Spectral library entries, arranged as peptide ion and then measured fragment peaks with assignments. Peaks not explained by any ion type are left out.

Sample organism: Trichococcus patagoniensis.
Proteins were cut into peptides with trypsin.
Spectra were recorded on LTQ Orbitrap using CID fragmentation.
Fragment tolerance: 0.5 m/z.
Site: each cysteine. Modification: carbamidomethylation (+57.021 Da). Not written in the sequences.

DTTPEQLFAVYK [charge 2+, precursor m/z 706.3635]
1094.3 <100> "y9"
547.7 <69> "y9^2"
589.4 <32> "y10-H2O^2"
1102.2 <30> "b10"
598.1 <25> "y10^2"
1003.1 <16> "b9"
697.3 <12> "parent-H2O^2"
299.9 <11> "b3-H2O"
785.2 <10> "b7"
1265.4 <8> "b11"
310.0 <7> "y2"
292.0 <3> "y2-H2O"
Estimated probability: 0.85